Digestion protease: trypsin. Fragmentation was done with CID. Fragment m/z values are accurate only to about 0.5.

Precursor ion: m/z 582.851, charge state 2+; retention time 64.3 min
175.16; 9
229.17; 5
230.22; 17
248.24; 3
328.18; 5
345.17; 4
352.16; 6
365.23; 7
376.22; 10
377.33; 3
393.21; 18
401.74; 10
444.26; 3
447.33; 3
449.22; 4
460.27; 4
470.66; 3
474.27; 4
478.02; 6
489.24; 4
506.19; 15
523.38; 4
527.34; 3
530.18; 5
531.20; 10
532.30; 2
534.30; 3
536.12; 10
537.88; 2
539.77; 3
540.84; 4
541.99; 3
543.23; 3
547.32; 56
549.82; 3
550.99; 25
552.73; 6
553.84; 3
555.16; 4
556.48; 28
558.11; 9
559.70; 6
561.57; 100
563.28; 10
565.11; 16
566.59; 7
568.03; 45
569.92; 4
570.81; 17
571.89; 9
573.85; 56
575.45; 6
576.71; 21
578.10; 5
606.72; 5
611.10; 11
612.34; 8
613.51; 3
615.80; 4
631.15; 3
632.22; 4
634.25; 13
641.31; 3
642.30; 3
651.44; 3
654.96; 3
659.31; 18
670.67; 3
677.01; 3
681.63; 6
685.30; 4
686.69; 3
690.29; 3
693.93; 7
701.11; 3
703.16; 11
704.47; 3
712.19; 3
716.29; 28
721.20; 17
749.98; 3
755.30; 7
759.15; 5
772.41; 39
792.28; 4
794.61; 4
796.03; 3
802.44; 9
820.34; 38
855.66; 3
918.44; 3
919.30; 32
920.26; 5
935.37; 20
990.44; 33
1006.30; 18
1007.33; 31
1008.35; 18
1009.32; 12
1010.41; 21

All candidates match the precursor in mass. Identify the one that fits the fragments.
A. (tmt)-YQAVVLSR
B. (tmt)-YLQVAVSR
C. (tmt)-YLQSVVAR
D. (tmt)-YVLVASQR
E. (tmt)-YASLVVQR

Option C.

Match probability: 99%
Identified fragments:
- y3, 345.17
- b1, 393.21
- y4, 444.26
- b2, 506.19
- y5, 531.20
- y5 iso1, 532.30
- prec-H2O^2, 573.85
- b3, 634.25
- y6-H2O, 641.31
- y6, 659.31
- b4, 721.20
- y7-NH3, 755.30
- y7, 772.41
- b5-H2O, 802.44
- b5, 820.34
- b6, 919.30
- b6 iso1, 920.26
- b7, 990.44